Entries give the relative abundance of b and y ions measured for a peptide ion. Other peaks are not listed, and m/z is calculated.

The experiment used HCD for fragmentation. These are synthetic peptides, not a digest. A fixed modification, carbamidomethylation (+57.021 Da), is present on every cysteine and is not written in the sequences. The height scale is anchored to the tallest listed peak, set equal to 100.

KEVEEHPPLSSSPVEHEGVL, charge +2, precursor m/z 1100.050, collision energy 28
357.21   3% b3+
486.26   6% b4+
554.29   21% y5+
615.30   13% b5+
683.34   7% y6+
724.38   19% y14++
752.36   100% b6+
758.89   2% b14++
823.41   7% b15++
849.41   8% b7+
857.43   2% y16++
879.46   10% y8+
891.94   35% b16++
921.95   3% y17++
956.46   57% b17++
966.49   5% y9+
971.48   13% y18++
984.97   34% b18++
1034.50   89% b19++
1036.00   5% y19++
1053.52   4% y10+
1059.55   7% b9+
1140.55   4% y11+
1146.58   4% b10+
1233.61   2% b11+
1320.64   5% b12+
1350.69   5% y13+
1447.74   26% y14+
1516.76   2% b14+
1645.81   2% b15+

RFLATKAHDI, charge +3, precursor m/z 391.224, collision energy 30
132.10   24% y1+
247.13   21% y2+
292.16   5% y5++
295.18   3% b5++
304.18   70% b2+
342.69   10% y6++
384.19   33% y3+
394.74   3% b7++
417.26   100% b3+
455.22   34% y4+
463.27   93% b8++
488.30   64% b4+
520.79   53% b9++
583.32   23% y5+
589.35   17% b5+
684.37   22% y6+
717.44   10% b6+
755.40   8% y7+
788.48   12% b7+

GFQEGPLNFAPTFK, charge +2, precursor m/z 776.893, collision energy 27
147.11   6% y1+
205.10   24% b2+
294.18   8% y2+
333.16   33% b3+
395.23   5% y3+
462.20   16% b4+
492.28   100% y4+
517.79   7% y9++
519.22   10% b5+
546.30   5% y10++
563.32   30% y5+
610.82   2% y11++
674.85   14% y12++
710.39   22% y6+
729.36   4% b7+
824.43   25% y7+
843.40   2% b8+
937.51   4% y8+
990.47   3% b9+
1034.57   50% y9+
1061.51   6% b10+
1091.59   69% y10+
1220.63   36% y11+
1348.69   3% y12+

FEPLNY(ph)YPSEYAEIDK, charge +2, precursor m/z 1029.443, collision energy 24
277.12   2% b2+
374.17   1% b3+
375.22   1% y3+
487.26   1% b4+
575.30   1% y5+
601.30   1% b5+
738.37   2% y6+
786.32   1% y12++
844.33   4% b6+
891.39   100% y14++
1007.39   3% b7+
1051.49   12% y9+
1214.56   9% y10+
1457.59   3% y11+
1571.63   4% y12+
1781.77   1% y14+

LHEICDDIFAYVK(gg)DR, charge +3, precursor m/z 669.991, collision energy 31
175.12   13% y1+
251.15   18% b2+
290.15   11% y2+
316.18   6% y4++
380.19   19% b3+
384.67   4% b6++
397.71   18% y5++
433.23   6% y6++
442.18   16% b7++
493.28   15% b4+
498.73   6% b8++
506.76   7% y7++
532.28   59% y3+
572.26   7% b9++
607.78   5% b10++
631.35   72% y4+
653.31   9% b5+
758.35   1% y11++
768.33   9% b6+
794.42   100% y5+
865.45   90% y6+
883.36   94% b7+
947.94   1% y14++
996.45   76% b8+
1012.52   53% y7+
1143.51   11% b9+
1214.55   13% b10+
1377.61   2% b11+

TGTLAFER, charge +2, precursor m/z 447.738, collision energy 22
159.08   22% b2+
175.12   5% y1+
260.12   29% b3+
304.16   6% y2+
318.18   6% y5++
368.70   11% y6++
373.21   5% b4+
444.25   5% b5+
451.23   42% y3+
522.27   100% y4+
635.35   49% y5+
736.40   23% y6+
793.42   12% y7+

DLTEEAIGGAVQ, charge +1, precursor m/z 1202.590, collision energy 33
147.08   10% y1+
229.12   21% b2+
246.14   6% y2+
330.17   18% b3+
459.21   17% b4+
588.25   47% b5+
659.29   100% b6+
772.37   15% b7+
829.39   8% b8+
886.42   15% b9+
957.45   11% b10+
1087.56   5% y11+

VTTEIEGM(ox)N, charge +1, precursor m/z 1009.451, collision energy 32
201.12   40% b2+
280.10   41% y2+
337.12   73% y3+
431.21   100% b4+
466.16   44% y4+
544.30   35% b5+
579.24   29% y5+
730.36   30% b7+

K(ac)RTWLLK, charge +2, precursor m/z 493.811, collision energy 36
147.11   66% y1+
260.20   23% y2+
307.67   14% b4++
327.21   5% b2+
364.22   2% b5++
373.28   2% y3+
428.26   9% b3+
614.34   71% b4+
660.41   2% y5+
727.42   100% b5+
840.51   31% b6+

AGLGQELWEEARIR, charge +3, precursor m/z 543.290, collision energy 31
129.07   2% b2+
175.12   2% y1+
242.15   3% b3+
258.17   1% y4++
299.17   2% b4+
387.22   2% y6++
480.26   7% y7++
515.34   1% y4+
536.80   11% y8++
601.32   20% y9++
665.35   16% y10++
693.86   100% y11++
750.40   10% y12++
778.91   14% y13++

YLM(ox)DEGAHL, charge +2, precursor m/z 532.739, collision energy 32
132.10   10% y1+
269.16   74% y2+
277.15   29% b2+
340.20   8% y3+
394.67   11% y7++
397.22   27% y4+
424.19   5% b3+
451.21   19% y8++
467.19   3% b8++
526.26   29% y5+
641.29   60% y6+
788.32   100% y7+
901.41   20% y8+

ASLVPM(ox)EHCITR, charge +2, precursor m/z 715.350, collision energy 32
159.08   4% b2+
175.12   7% y1+
272.16   31% b3+
276.17   2% y2+
371.23   7% b4+
389.25   2% y3+
481.71   9% y7++
530.24   100% y8++
549.28   7% y4+
579.77   9% y9++
686.34   10% y5+
815.38   12% y6+
962.42   6% y7+
1041.45   3% b9+
1059.47   97% y8+
1158.54   4% y9+

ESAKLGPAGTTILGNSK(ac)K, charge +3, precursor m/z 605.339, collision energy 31
147.11   5% y1+
217.08   2% b2+
317.22   10% y2+
344.70   6% y6++
404.25   9% y3+
507.27   3% b11++
518.29   9% y4+
529.30   4% b5+
575.31   100% y5+
586.32   3% b6+
688.40   81% y6+
754.41   3% b8+
801.48   19% y7+
811.43   6% b9+
902.53   10% y8+
912.48   4% b10+
1013.53   19% b11+
1060.60   1% y10+
1126.61   4% b12+